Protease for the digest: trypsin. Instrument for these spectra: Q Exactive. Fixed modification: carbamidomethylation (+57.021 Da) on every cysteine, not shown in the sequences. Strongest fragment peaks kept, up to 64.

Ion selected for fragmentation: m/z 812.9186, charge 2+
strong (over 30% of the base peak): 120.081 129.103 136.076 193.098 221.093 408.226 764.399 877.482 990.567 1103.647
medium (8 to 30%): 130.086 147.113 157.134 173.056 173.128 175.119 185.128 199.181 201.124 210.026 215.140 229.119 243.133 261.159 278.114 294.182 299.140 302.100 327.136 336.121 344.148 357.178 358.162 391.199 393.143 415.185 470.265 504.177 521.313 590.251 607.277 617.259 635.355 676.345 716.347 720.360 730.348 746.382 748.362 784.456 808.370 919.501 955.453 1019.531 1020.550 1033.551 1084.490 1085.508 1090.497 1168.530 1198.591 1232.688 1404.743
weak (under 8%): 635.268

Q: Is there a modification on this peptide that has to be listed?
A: No, nothing to report.

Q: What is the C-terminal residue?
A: K = lysine.

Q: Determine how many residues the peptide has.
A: It contains 14 residues.

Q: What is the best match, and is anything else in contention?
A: GYGDELLIENLNFK
Certainty: secure

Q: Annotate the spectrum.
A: 147.113 = y1 +K, 294.182 = y2 +F, 408.226 = y3 +N, 521.313 = y4 +L, 635.355 = y5 +N, 764.399 = y6 +E, 877.482 = y7 +I, 990.567 = y8 +L, 1103.647 = y9 +L, 1232.688 = y10 +E, 1404.743 = y12 +GD, 221.093 = b2 +GY, 278.114 = b3 +G, 393.143 = b4 +D, 635.268 = b6 +EL, 748.362 = b7 +L, 129.103 = y1-H2O, 130.086 = y1-NH3, 391.199 = y3-NH3, 746.382 = y6-H2O, 504.177 = b5-H2O, 617.259 = b6-H2O, 730.348 = b7-H2O, 193.098 = a2, 607.277 = a6, 720.360 = a7, 173.056 = internal GD, 215.140 = internal EL-CO, 243.133 = internal EL, 302.100 = internal GDE, 336.121 = internal YGD, 357.178 = internal IEN, 358.162 = internal DEL, 415.185 = internal GDEL, 470.265 = internal LIEN, 120.081 = imm F, 136.076 = imm Y

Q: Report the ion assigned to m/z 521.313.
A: m/z 521.313 = y4; the last 4 residues (LNFK), charge 1+.

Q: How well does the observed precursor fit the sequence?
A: Since the calculated m/z is 812.9145, the error works out to +5.0 ppm.

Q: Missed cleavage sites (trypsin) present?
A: No missed cleavages.

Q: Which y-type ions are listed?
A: y1, y2, y3, y4, y5, y6, y7, y8, y9, y10 and y12.